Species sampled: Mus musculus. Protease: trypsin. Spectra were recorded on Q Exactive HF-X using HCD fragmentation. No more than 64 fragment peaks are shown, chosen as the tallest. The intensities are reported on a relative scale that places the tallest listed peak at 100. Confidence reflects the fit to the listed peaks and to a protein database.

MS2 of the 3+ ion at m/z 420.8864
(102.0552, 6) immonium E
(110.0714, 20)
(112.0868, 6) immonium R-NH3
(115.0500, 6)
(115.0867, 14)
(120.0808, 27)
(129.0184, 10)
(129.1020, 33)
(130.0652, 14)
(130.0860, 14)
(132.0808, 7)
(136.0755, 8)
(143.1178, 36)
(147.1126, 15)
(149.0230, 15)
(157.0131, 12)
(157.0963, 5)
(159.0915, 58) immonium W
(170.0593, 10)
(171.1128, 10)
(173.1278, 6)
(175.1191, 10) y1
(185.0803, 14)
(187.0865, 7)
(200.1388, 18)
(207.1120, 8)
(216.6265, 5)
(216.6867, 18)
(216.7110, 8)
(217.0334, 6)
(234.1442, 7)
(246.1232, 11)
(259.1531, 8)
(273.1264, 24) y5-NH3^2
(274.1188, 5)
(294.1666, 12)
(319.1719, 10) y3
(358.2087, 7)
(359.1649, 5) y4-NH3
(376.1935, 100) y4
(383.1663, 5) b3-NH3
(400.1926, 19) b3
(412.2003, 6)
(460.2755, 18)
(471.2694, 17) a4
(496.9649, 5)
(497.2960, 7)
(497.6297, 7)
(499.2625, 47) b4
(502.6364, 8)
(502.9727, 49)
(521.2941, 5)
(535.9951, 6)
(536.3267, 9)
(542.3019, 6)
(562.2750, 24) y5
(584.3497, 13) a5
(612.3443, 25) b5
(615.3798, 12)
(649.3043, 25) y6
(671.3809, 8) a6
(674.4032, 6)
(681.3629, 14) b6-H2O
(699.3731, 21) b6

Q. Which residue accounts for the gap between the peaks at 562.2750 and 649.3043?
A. For a gap of 87.0293, the match is serine (S), with residue mass 87.0320.

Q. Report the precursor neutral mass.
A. Result 1259.637 Da; calc: (m/z − 1.00728) × 3.

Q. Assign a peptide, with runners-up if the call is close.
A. NREVLSWGSGR
Reliability: 99%